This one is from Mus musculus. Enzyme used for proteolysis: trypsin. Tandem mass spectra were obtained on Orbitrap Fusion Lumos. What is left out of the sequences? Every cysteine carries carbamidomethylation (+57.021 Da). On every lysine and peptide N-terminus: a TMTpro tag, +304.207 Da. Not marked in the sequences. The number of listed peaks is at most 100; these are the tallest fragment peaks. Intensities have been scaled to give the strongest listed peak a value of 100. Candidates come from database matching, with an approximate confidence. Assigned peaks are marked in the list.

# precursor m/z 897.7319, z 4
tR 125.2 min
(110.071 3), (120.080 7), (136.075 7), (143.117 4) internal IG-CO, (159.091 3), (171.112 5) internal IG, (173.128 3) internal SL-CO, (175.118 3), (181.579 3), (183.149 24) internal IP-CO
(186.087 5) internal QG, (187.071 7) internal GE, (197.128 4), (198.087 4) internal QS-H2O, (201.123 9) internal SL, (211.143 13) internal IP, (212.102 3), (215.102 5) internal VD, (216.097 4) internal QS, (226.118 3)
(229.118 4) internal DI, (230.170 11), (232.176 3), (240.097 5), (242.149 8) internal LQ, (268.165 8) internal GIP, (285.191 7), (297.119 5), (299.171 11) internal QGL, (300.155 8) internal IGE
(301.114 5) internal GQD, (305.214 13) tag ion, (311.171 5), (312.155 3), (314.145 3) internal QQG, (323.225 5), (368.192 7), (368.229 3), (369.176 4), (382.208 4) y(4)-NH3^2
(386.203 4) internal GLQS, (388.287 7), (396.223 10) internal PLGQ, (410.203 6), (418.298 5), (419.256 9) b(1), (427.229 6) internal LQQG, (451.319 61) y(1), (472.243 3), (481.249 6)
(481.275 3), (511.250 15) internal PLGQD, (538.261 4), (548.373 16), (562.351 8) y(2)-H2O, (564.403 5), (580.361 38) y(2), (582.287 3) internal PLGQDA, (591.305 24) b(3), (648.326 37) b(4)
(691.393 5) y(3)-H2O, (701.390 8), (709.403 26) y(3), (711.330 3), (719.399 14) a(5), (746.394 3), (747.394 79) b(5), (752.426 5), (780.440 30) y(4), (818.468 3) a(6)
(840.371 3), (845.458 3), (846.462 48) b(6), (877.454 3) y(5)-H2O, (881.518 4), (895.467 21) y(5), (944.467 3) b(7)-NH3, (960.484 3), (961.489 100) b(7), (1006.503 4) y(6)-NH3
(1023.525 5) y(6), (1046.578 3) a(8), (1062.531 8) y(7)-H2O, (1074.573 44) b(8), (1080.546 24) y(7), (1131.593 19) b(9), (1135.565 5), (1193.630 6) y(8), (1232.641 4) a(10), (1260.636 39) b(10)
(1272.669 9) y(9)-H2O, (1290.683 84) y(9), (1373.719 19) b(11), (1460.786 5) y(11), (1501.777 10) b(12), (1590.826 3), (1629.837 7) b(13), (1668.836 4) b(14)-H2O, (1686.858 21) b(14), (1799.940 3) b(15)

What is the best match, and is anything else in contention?
NGDGVVDIGELQQGLQSLGIPLGQDAEEK
Confidence: 99%
Could also be: none in contention

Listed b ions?
b1, b3, b4, b5, b6, b7, b8, b9, b10, b11, b12, b13, b14 and b15.